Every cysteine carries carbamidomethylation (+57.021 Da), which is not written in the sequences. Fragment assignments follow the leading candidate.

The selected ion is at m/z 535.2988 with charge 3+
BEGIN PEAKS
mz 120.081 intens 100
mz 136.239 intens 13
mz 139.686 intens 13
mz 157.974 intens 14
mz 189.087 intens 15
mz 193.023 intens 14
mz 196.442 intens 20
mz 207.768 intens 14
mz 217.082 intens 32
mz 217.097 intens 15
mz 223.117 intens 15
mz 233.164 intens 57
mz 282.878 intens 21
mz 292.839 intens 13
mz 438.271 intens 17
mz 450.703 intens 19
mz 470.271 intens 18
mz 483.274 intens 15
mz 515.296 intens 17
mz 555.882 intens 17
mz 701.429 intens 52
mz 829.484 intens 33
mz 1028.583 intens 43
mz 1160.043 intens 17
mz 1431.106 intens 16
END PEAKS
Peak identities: y6+ = 701.43, y7+ = 829.48, y9+ = 1028.58, y8-H2O++ = 470.27, a2+ = 233.16, internal-SE-CO = 189.09, internal-SE = 217.08, imm(F) = 120.08
Best candidate: LFSEVAQQGELVRK (weak)
Neutral mass: 1602.875 Da

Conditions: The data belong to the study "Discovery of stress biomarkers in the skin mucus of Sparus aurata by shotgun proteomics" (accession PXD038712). In terms of species, the sample is from Sparus aurata. The digestion used trypsin. Acquisition was done on Q Exactive.